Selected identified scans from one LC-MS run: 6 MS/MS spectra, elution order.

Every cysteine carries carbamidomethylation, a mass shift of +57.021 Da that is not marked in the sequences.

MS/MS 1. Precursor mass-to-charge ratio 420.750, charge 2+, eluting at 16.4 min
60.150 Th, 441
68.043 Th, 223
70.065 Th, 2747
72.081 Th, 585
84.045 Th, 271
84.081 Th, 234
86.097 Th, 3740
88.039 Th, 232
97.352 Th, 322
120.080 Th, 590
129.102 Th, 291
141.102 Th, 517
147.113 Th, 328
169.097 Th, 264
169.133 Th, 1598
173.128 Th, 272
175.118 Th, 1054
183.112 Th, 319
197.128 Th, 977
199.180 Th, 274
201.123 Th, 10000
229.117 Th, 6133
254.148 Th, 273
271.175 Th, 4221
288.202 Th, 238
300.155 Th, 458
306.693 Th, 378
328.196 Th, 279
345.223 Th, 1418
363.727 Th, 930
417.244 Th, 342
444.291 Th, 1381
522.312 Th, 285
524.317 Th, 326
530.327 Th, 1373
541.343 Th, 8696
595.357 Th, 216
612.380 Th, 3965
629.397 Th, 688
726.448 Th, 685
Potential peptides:
  DLAPVGIR (99%)
Identified fragments:
60.150 Th, 441 "unassigned"
68.043 Th, 223 "unassigned"
70.065 Th, 2747 "imm. P"
72.081 Th, 585 "imm. V"
84.045 Th, 271 "unassigned"
84.081 Th, 234 "unassigned"
86.097 Th, 3740 "imm. L/I"
88.039 Th, 232 "a1"
97.352 Th, 322 "unassigned"
120.080 Th, 590 "unassigned"
129.102 Th, 291 "unassigned"
141.102 Th, 517 "int(AP-CO)"
147.113 Th, 328 "unassigned"
169.097 Th, 264 "int(AP)"
169.133 Th, 1598 "int(PV-CO)"
173.128 Th, 272 "unassigned"
175.118 Th, 1054 "y1"
183.112 Th, 319 "unassigned"
197.128 Th, 977 "int(PV)"
199.180 Th, 274 "unassigned"
201.123 Th, 10000 "a2"
229.117 Th, 6133 "b2"
254.148 Th, 273 "int(PVG)"
271.175 Th, 4221 "y5²⁺"
288.202 Th, 238 "y2"
300.155 Th, 458 "b3"
306.693 Th, 378 "y6²⁺"
328.196 Th, 279 "y3-NH3"
345.223 Th, 1418 "y3"
363.727 Th, 930 "unassigned"
417.244 Th, 342 "unassigned"
444.291 Th, 1381 "y4"
522.312 Th, 285 "unassigned"
524.317 Th, 326 "y5-NH3"
530.327 Th, 1373 "unassigned"
541.343 Th, 8696 "y5"
595.357 Th, 216 "y6-NH3"
612.380 Th, 3965 "y6"
629.397 Th, 688 "unassigned"
726.448 Th, 685 "unassigned"
Another precursor seems to contribute: IPVIIER, 2+, precursor 420.27. Ions: y3 417.244, y4 530.327, y5 629.397, y6 726.448

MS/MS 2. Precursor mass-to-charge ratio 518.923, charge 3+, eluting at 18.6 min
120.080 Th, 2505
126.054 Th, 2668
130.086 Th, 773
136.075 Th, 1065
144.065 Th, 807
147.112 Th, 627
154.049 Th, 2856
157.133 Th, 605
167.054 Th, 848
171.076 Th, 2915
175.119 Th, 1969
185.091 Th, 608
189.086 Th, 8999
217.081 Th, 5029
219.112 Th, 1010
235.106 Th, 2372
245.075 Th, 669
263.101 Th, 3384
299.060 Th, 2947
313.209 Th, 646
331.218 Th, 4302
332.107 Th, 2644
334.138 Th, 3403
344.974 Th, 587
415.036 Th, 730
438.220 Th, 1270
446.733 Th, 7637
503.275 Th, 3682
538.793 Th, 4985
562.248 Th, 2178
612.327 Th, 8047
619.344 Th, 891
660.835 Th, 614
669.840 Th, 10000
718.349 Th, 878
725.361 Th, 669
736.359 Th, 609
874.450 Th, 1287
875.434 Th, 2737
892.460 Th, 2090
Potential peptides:
  SEDFALPSYVDRR (99%)
Identified fragments:
120.080 Th, 2505 "imm. F"
126.054 Th, 2668 "unassigned"
130.086 Th, 773 "unassigned"
136.075 Th, 1065 "imm. Y"
144.065 Th, 807 "unassigned"
147.112 Th, 627 "unassigned"
154.049 Th, 2856 "unassigned"
157.133 Th, 605 "unassigned"
167.054 Th, 848 "unassigned"
171.076 Th, 2915 "unassigned"
175.119 Th, 1969 "y1"
185.091 Th, 608 "int(PS)"
189.086 Th, 8999 "a2"
217.081 Th, 5029 "b2"
219.112 Th, 1010 "int(FA)"
235.106 Th, 2372 "int(DF-CO)"
245.075 Th, 669 "int(ED)"
263.101 Th, 3384 "int(DF)"
299.060 Th, 2947 "unassigned"
313.209 Th, 646 "y2-H2O"
331.218 Th, 4302 "y2"
332.107 Th, 2644 "b3"
334.138 Th, 3403 "int(DFA)"
344.974 Th, 587 "unassigned"
415.036 Th, 730 "unassigned"
438.220 Th, 1270 "y7-NH3²⁺"
446.733 Th, 7637 "y7²⁺"
503.275 Th, 3682 "y8²⁺"
538.793 Th, 4985 "y9²⁺"
562.248 Th, 2178 "int(PSYVD)"
612.327 Th, 8047 "y10²⁺"
619.344 Th, 891 "unassigned"
660.835 Th, 614 "y11-H2O²⁺"
669.840 Th, 10000 "y11²⁺"
718.349 Th, 878 "int(PSYVDR)"
725.361 Th, 669 "y12-H2O²⁺"
736.359 Th, 609 "unassigned"
874.450 Th, 1287 "y7-H2O"
875.434 Th, 2737 "y7-NH3"
892.460 Th, 2090 "y7"

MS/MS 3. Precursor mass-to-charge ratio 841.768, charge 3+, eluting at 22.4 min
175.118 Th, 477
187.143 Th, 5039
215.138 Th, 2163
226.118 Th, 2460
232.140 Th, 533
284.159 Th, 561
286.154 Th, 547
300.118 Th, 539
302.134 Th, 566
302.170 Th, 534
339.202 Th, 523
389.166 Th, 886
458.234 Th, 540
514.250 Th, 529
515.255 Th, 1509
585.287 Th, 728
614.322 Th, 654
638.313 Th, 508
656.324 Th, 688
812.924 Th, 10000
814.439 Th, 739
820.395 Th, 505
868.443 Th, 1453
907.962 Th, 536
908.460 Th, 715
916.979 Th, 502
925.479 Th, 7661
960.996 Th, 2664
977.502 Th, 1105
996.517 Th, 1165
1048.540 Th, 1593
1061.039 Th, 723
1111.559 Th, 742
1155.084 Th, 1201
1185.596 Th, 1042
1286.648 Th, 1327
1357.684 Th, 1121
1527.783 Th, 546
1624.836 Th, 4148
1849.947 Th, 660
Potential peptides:
  TLSTEAAPQPGLATHAYSLVGPEGR (99%)
Identified fragments:
175.118 Th, 477 "y1"
187.143 Th, 5039 "a2"
215.138 Th, 2163 "b2"
226.118 Th, 2460 "int(PQ)"
232.140 Th, 533 "y2"
284.159 Th, 561 "b3-H2O"
286.154 Th, 547 "unassigned"
300.118 Th, 539 "unassigned"
302.134 Th, 566 "int(TEA)"
302.170 Th, 534 "b3"
339.202 Th, 523 "int(PGLA)"
389.166 Th, 886 "int(STEA)"
458.234 Th, 540 "y4"
514.250 Th, 529 "b5-H2O"
515.255 Th, 1509 "y5"
585.287 Th, 728 "b6-H2O"
614.322 Th, 654 "y6"
638.313 Th, 508 "unassigned"
656.324 Th, 688 "b7-H2O"
812.924 Th, 10000 "y16²⁺"
814.439 Th, 739 "y8"
820.395 Th, 505 "unassigned"
868.443 Th, 1453 "y17-NH3²⁺"
907.962 Th, 536 "unassigned"
908.460 Th, 715 "unassigned"
916.979 Th, 502 "unassigned"
925.479 Th, 7661 "y18²⁺"
960.996 Th, 2664 "y19²⁺"
977.502 Th, 1105 "y9"
996.517 Th, 1165 "unassigned"
1048.540 Th, 1593 "y10"
1061.039 Th, 723 "y21²⁺"
1111.559 Th, 742 "y22²⁺"
1155.084 Th, 1201 "y23²⁺"
1185.596 Th, 1042 "y11"
1286.648 Th, 1327 "y12"
1357.684 Th, 1121 "y13"
1527.783 Th, 546 "y15"
1624.836 Th, 4148 "y16"
1849.947 Th, 660 "y18"

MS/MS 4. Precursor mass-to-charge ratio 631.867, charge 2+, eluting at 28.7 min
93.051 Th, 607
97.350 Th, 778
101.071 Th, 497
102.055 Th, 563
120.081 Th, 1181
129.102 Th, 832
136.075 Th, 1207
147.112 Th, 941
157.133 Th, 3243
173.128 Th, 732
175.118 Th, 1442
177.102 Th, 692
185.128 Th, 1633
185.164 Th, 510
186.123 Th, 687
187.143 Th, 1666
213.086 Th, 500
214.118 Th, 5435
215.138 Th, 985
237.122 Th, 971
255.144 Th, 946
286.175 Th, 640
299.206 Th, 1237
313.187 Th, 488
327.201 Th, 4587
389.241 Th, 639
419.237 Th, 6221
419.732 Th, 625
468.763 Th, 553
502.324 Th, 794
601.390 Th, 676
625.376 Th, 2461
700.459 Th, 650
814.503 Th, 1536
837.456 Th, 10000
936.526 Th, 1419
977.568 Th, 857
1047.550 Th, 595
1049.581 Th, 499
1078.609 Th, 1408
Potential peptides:
  AITYNVVLLEK (90%)
Identified fragments:
93.051 Th, 607 "unassigned"
97.350 Th, 778 "unassigned"
101.071 Th, 497 "unassigned"
102.055 Th, 563 "imm. E"
120.081 Th, 1181 "unassigned"
129.102 Th, 832 "y1-H2O"
136.075 Th, 1207 "imm. Y"
147.112 Th, 941 "y1"
157.133 Th, 3243 "a2"
173.128 Th, 732 "unassigned"
175.118 Th, 1442 "unassigned"
177.102 Th, 692 "unassigned"
185.128 Th, 1633 "b2"
185.164 Th, 510 "unassigned"
186.123 Th, 687 "unassigned"
187.143 Th, 1666 "unassigned"
213.086 Th, 500 "unassigned"
214.118 Th, 5435 "unassigned"
215.138 Th, 985 "unassigned"
237.122 Th, 971 "unassigned"
255.144 Th, 946 "unassigned"
286.175 Th, 640 "b3"
299.206 Th, 1237 "unassigned"
313.187 Th, 488 "int(NVV)"
327.201 Th, 4587 "unassigned"
389.241 Th, 639 "y3"
419.237 Th, 6221 "unassigned"
419.732 Th, 625 "unassigned"
468.763 Th, 553 "unassigned"
502.324 Th, 794 "y4"
601.390 Th, 676 "y5"
625.376 Th, 2461 "unassigned"
700.459 Th, 650 "y6"
814.503 Th, 1536 "y7"
837.456 Th, 10000 "unassigned"
936.526 Th, 1419 "unassigned"
977.568 Th, 857 "y8"
1047.550 Th, 595 "unassigned"
1049.581 Th, 499 "unassigned"
1078.609 Th, 1408 "y9"

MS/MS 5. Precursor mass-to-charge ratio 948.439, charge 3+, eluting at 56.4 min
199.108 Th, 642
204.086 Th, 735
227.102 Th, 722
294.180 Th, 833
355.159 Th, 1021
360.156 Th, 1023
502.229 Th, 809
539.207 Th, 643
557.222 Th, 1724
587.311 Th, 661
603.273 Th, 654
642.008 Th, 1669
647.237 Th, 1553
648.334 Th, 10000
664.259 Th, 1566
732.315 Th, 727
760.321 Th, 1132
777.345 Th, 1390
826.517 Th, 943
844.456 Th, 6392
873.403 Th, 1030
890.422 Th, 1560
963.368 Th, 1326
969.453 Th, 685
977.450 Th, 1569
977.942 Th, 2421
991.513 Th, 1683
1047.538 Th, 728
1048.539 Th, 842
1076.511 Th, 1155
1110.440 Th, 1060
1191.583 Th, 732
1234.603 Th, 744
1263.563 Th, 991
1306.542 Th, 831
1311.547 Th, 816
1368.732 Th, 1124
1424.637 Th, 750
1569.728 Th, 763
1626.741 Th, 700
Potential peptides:
  SSEM[Oxidation]NVLIPTEGGDYNEFPVPEQFK (90%)
Identified fragments:
199.108 Th, 642 "int(PT)"
204.086 Th, 735 "unassigned"
227.102 Th, 722 "int(PE)"
294.180 Th, 833 "y2"
355.159 Th, 1021 "int(PEQ)"
360.156 Th, 1023 "unassigned"
502.229 Th, 809 "int(PEQF)"
539.207 Th, 643 "unassigned"
557.222 Th, 1724 "int(PTEGGD)"
587.311 Th, 661 "unassigned"
603.273 Th, 654 "unassigned"
642.008 Th, 1669 "unassigned"
647.237 Th, 1553 "b6-NH3"
648.334 Th, 10000 "y5"
664.259 Th, 1566 "b6"
732.315 Th, 727 "unassigned"
760.321 Th, 1132 "b7-NH3"
777.345 Th, 1390 "b7"
826.517 Th, 943 "unassigned"
844.456 Th, 6392 "y7"
873.403 Th, 1030 "b8-NH3"
890.422 Th, 1560 "b8"
963.368 Th, 1326 "unassigned"
969.453 Th, 685 "b9-H2O"
977.450 Th, 1569 "y17²⁺"
977.942 Th, 2421 "unassigned"
991.513 Th, 1683 "y8"
1047.538 Th, 728 "unassigned"
1048.539 Th, 842 "unassigned"
1076.511 Th, 1155 "unassigned"
1110.440 Th, 1060 "unassigned"
1191.583 Th, 732 "unassigned"
1234.603 Th, 744 "y10"
1263.563 Th, 991 "unassigned"
1306.542 Th, 831 "unassigned"
1311.547 Th, 816 "unassigned"
1368.732 Th, 1124 "unassigned"
1424.637 Th, 750 "unassigned"
1569.728 Th, 763 "y13"
1626.741 Th, 700 "y14"

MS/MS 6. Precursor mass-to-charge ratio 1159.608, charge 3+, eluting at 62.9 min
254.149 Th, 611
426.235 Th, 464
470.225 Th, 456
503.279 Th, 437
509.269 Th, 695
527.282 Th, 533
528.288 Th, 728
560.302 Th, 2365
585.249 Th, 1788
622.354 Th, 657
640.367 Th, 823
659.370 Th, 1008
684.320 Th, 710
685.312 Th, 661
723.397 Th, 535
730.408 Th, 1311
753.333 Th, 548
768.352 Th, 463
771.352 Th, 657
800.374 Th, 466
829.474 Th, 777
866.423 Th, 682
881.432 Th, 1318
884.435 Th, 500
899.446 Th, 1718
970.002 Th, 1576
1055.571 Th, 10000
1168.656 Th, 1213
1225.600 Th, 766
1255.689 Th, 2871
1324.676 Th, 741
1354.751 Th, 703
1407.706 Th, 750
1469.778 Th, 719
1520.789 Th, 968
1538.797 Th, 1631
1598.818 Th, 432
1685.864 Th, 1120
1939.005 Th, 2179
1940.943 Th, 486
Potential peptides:
  GEGAGVDVTLPTGAVTLPGVSEDVSLPEVAVGGLEGK (90%)
Identified fragments:
254.149 Th, 611 "int(PGV)"
426.235 Th, 464 "int(PTGAV)"
470.225 Th, 456 "int(PGVSE)"
503.279 Th, 437 "y5"
509.269 Th, 695 "unassigned"
527.282 Th, 533 "int(PTGAVT)"
528.288 Th, 728 "y11²⁺"
560.302 Th, 2365 "y6"
585.249 Th, 1788 "int(PGVSED)"
622.354 Th, 657 "unassigned"
640.367 Th, 823 "unassigned"
659.370 Th, 1008 "y7"
684.320 Th, 710 "unassigned"
685.312 Th, 661 "b8"
723.397 Th, 535 "unassigned"
730.408 Th, 1311 "y8"
753.333 Th, 548 "unassigned"
768.352 Th, 463 "b9-H2O"
771.352 Th, 657 "unassigned"
800.374 Th, 466 "unassigned"
829.474 Th, 777 "y9"
866.423 Th, 682 "unassigned"
881.432 Th, 1318 "b10-H2O"
884.435 Th, 500 "unassigned"
899.446 Th, 1718 "b10"
970.002 Th, 1576 "y20²⁺"
1055.571 Th, 10000 "y11"
1168.656 Th, 1213 "y12"
1225.600 Th, 766 "b14"
1255.689 Th, 2871 "y13"
1324.676 Th, 741 "b15"
1354.751 Th, 703 "y14"
1407.706 Th, 750 "b16-H2O"
1469.778 Th, 719 "y15"
1520.789 Th, 968 "b17-H2O"
1538.797 Th, 1631 "b17"
1598.818 Th, 432 "y16"
1685.864 Th, 1120 "y17"
1939.005 Th, 2179 "y20"
1940.943 Th, 486 "unassigned"

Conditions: Sample species: Canis lupus lupus. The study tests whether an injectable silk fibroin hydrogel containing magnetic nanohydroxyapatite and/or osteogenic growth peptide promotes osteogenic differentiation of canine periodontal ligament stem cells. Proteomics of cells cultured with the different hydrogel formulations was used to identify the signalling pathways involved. Sample details: material: periodontal ligament stem cells. The digestion used trypsin. Instrument used: Q Exactive.